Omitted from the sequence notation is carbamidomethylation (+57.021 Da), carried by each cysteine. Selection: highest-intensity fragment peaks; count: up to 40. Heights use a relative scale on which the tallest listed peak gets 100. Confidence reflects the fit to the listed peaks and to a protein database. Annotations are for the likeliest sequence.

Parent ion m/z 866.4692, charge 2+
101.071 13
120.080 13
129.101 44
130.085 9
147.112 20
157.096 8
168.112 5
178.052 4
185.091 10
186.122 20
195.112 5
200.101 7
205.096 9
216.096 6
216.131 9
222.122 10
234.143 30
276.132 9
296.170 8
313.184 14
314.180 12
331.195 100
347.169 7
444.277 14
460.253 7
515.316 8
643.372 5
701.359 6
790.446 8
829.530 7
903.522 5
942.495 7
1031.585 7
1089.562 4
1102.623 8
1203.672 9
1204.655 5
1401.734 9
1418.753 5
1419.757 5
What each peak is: {"y1": 147.112, "y2": 234.143, "y3": 331.195, "y4": 444.277, "y5": 515.316, "y6": 643.372, "y7": 790.446, "y8": 903.522, "y9": 1031.585, "y10": 1102.623, "y11": 1203.672, "y13": 1418.753, "b2": 186.122, "b3": 314.180, "b7": 701.359, "b9": 942.495, "b10": 1089.562, "b13": 1401.734, "y1-H2O": 129.101, "y1-NH3": 130.085, "y2-H2O": 216.131, "y3-H2O": 313.184, "b2-H2O": 168.112, "b3-H2O": 296.170, "internal-PS-CO": 157.096, "internal-PS": 185.091, "internal-AQ": 200.101, "internal-QS": 216.096, "internal-FQ": 276.132, "internal-FQA": 347.169, "internal-AQLF": 460.253, "imm Q": 101.071, "imm F": 120.080, "y13 iso1": 1419.757}
Peptide candidates:
- GKQSQTAQLFQALPSK | 0.99
PTMs: none
Calculated mass: 1730.9315 Da
Matched intensity: 92%
Backbone bonds with an ion: 13 of 15
From protein: Large ribosomal subunit protein uL10 (rplJ, P41103)
Taxon: Streptomyces coelicolor
Observed mass: 1730.924 Da

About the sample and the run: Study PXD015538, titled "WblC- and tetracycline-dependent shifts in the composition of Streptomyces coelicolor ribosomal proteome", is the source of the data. In terms of species, the sample is from Streptomyces coelicolor A3(2). Experimental condition: strain: A3(2); material: 70S ribosome fraction; genotype: wblC deletion mutant; treatment: tetracycline; dose: 0.25 µg/ml; time: 2 h. The protein sample was treated with trypsin for digestion. Tandem mass spectra were obtained on Q Exactive by means of HCD fragmentation.